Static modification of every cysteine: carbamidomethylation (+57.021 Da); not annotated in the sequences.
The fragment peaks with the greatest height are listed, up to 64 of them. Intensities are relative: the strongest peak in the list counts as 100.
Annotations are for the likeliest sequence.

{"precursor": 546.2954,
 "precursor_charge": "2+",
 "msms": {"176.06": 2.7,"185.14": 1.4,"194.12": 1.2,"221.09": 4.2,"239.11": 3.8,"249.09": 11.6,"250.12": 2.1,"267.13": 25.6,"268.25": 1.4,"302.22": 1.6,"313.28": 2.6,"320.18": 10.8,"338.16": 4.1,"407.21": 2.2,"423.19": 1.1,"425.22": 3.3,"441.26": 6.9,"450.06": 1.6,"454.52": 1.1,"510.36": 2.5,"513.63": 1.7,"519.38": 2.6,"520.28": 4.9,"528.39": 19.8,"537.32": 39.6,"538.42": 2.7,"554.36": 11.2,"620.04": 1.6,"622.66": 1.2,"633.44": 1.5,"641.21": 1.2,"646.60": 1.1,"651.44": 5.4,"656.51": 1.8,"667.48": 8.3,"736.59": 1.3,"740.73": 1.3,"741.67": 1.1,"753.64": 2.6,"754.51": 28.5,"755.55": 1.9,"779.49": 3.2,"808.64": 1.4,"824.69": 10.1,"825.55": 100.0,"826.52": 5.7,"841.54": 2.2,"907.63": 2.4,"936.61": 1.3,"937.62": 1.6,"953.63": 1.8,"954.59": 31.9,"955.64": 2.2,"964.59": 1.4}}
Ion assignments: y1+ (185.14), y2+ (313.28), y3+ (441.26), y4+ (554.36), y5+ (667.48), y6+ (754.51), y7+ (825.55), y8+ (954.59), b2+ (267.13), b3+ (338.16), b4+ (425.22), b6+ (651.44), b7+ (779.49), b8+ (907.63), b2-H2O+ (249.09), b3-H2O+ (320.18), b4-H2O+ (407.21), b5-H2O+ (520.28), a2+ (239.11), a5+ (510.36), precursor-H2O++ (537.32), y6+ 13C (755.55), y7+ 13C (826.52), y8+ 13C (955.64)
ID: HEASIIQQR[+10.0083]
Reliability: very strong
Mods: a heavy SILAC label on R9; Elemental formula: C39[13C]6H76N12[15N]4O15; Explained intensity: 80%; Backbone bonds with an ion: 8 of 8; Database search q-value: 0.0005; Protein's organism: Staphylococcus aureus; Observed mass: 1090.576 Da; Residues the ladder does not order: none

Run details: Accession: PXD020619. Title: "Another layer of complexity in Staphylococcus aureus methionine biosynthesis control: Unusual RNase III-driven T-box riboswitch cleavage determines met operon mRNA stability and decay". Species sampled: Staphylococcus aureus subsp. aureus str. Newman. Recorded for this sample: strain: Newman; material: cells; medium: chemically defined medium without methionine; treatment: methionine addition after methionine deprivation; dose: 10 mM methionine. enzyme=trypsin. Expect fragment mass errors of up to 0.5 m/z.